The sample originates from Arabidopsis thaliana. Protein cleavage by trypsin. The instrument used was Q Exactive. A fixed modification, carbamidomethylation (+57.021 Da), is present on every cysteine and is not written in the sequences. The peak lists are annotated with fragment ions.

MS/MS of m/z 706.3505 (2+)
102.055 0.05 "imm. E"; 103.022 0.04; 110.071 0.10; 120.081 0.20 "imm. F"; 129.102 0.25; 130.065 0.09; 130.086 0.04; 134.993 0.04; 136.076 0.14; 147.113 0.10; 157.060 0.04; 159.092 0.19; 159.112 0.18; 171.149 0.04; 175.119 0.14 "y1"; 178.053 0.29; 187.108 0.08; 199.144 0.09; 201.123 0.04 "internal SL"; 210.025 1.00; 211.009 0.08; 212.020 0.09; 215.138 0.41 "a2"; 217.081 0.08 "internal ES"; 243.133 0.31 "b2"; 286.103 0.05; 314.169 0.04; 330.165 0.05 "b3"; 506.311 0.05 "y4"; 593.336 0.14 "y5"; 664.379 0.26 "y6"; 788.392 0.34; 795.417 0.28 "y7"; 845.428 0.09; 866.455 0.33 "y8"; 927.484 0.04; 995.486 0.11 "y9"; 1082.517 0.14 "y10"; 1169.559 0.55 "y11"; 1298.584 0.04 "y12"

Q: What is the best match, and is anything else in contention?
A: IESSEAMASLFAR, 99%

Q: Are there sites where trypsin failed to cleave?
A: None were missed.

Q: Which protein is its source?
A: (thale cress) hypothetical protein (AT9943_LOCUS21198, A0A7G2FFJ2), residues 541 to 553; it is shared, with other genes numbering 3.

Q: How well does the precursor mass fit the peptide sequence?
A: The mass error is +3.6 ppm, as the calculated m/z is 706.3479.

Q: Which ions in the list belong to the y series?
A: y1, y4, y5, y6, y7, y8, y9, y10, y11 and y12.